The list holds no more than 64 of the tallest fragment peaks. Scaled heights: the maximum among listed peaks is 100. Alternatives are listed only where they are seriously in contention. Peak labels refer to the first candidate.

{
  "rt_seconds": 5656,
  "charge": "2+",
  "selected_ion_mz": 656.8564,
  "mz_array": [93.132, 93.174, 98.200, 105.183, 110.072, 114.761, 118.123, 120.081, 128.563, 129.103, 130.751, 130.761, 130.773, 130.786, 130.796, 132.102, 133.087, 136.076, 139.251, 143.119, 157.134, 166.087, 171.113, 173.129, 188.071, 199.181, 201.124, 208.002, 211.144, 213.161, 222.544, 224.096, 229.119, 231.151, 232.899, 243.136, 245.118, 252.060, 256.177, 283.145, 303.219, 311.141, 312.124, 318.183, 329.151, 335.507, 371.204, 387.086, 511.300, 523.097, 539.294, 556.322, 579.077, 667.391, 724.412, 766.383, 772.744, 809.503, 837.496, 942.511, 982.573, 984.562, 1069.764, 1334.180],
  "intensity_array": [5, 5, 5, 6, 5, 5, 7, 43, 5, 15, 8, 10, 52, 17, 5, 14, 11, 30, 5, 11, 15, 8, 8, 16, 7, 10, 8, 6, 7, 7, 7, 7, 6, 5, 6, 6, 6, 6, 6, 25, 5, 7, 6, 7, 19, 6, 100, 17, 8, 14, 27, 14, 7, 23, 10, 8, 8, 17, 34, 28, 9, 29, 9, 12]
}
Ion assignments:
- y1 +F, 166.087
- y2 +Y, 329.151
- y8, 942.511
- b2 +RV, 256.177
- b3 +D, 371.204
- b5 +PA, 539.294
- b6 +K, 667.391
- b7 +G, 724.412
- b8 +L, 837.496
- b9 +F, 984.562
- y2-H2O, 311.141
- a5, 511.300
- a8, 809.503
- int(GL-CO), 143.119
- int(GL), 171.113
- int(GLF), 318.183
- Imm-F, 120.081
- Imm-Y, 136.076
Top candidate: RVDPAKGLFYF
P(correct): 99%
PTMs: none
Chemical formula: C64H93N15O15
Monoisotopic mass: 1311.6976 Da
Cleavages seen: 8 of 10
Source protein: U5 small nuclear ribonucleoprotein 200 kDa helicase (SNRNP200, O75643)
Location: 666-676
Order not fixed by the main ion series: R1-V2, P4-A5

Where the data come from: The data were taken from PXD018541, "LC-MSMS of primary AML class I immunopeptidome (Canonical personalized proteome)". The sample derives from Homo sapiens. Sample conditions: material: leukemic blasts; clinical group: acute myeloid leukemia; extract: MHC class I peptides. Take into account that no protease digestion was applied to these peptides. Note that the instrument was Q Exactive HF.